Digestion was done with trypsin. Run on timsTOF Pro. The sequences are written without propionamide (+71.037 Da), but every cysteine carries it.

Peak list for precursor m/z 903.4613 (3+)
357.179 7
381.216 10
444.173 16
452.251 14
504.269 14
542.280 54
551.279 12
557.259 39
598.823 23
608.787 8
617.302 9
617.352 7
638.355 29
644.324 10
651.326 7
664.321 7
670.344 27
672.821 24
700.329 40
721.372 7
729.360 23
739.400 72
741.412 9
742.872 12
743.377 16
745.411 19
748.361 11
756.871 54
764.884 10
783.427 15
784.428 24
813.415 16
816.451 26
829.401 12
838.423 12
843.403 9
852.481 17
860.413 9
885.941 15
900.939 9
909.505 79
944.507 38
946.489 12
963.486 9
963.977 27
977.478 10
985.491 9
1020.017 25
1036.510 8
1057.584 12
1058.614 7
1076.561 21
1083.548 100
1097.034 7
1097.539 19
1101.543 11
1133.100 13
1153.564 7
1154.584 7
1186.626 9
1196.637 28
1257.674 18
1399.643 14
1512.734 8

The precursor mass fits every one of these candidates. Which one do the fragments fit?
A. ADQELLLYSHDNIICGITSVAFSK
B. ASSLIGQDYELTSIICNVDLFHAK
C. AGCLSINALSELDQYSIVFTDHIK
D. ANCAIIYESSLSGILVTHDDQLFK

The answer is A.

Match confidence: high, 99%
Interpreted peaks:
  381.216 y3+ +FSK
  452.251 y4+ +A
  638.355 y6+ +SV
  739.400 y7+ +T
  852.481 y8+ +I
  909.505 y9+ +G
  1083.548 y10+ +C
  542.280 y10++
  1196.637 y11+ +I
  598.823 y11++
  838.423 y15++
  963.486 y17++ +YS
  1020.017 y18++ +L
  1076.561 y19++ +L
  1133.100 y20++ +L
  444.173 b4+
  557.259 b5+ +L
  670.344 b6+ +L
  783.427 b7+ +L
  946.489 b8+ +Y
  1399.643 b12+
  700.329 b12++
  1512.734 b13+ +I
  756.871 b13++
  813.415 b14++ +I
  985.491 b17++ +CGI
  1153.564 b10-NH3+
  748.361 b13-NH3++